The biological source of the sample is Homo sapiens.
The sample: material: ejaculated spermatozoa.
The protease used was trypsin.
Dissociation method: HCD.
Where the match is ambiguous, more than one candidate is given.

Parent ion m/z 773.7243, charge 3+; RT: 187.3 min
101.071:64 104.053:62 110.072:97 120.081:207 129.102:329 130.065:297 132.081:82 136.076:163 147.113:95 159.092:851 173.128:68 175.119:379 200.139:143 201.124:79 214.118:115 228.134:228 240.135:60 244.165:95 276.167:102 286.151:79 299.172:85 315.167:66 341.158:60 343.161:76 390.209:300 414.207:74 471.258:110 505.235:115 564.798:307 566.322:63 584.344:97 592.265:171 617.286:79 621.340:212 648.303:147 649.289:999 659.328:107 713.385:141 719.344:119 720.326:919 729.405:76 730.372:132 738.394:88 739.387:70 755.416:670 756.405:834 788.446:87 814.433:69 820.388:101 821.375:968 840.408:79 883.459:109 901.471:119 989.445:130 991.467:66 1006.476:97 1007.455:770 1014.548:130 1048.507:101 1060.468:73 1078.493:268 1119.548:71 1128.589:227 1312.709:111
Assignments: {"immonium W": 159.092, "SI-CO internal": 173.128, "y1": 175.119, "IN-CO internal": 200.139, "SI internal": 201.124, "b2": 214.118, "IN internal": 228.134, "y2": 276.167, "NLA internal": 299.172, "a3": 315.167, "b3": 343.161, "y3": 390.209, "b4": 471.258, "y4": 505.235, "b10++": 564.798, "b5": 584.344, "y5": 592.265, "b11++": 621.340, "y6": 649.289, "b6": 713.385, "y7": 720.326, "b7": 814.433, "y8": 821.375, "b8-H2O": 883.459, "b8": 901.471, "y9-H2O": 989.445, "y9": 1007.455, "b9": 1014.548, "y10": 1078.493, "b10": 1128.589, "b12": 1312.709}
Ranked matches:
1) VNEKIETSINLAWTAGSN(deam)NTR [probable, 95%]
Modifications: deamidation on N18 | Error: +0.4 ppm | Matched intensity: 64% | Cleavages seen: 19 of 20 | Source protein: Non-selective voltage-gated ion channel VDAC3 (VDAC3, Q9Y277) | Organism: Homo sapiens